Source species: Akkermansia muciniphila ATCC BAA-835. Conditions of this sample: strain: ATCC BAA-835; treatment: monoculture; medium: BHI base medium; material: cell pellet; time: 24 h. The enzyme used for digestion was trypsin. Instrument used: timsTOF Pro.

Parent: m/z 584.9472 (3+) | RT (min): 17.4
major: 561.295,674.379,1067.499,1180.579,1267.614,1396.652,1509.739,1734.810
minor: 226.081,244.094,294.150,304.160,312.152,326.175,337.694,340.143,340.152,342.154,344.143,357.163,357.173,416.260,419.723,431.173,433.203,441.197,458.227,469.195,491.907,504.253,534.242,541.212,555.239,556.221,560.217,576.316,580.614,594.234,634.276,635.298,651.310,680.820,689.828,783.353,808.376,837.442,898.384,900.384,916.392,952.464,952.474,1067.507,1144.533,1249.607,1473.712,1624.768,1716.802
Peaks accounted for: 304.160 y2 | 433.203 y3 | 561.295 y4 | 674.379 y5 | 337.694 y5^2 | 837.442 y6 | 952.474 y7 | 1067.499 y8 | 1180.579 y9 | 1267.614 y10 | 1396.652 y11 | 1509.739 y12 | 1624.768 y13 | 244.094 b2 | 357.173 b3 | 916.392 b8 | 1249.607 y10-18 | 689.828 y11-18^2 | 226.081 b2-18 | 340.152 b3-17 | 469.195 b4-17 | 555.239 b5-18 | 556.221 b5-17 | 783.353 b7-18 | 898.384 b8-18 | 344.143 internal-LDD | 431.173 internal-SLDD
Rank 1: QDLESLDDYLKEER (prob. 99%)
Mods: none | Molecular formula: C74H117N19O30 | Theoretical neutral mass: 1751.8214 Da | Cleavages seen: 12 of 13 | Source protein: Alpha amylase catalytic region (Amuc_1812, B2UN19) | Protein positions: 266-279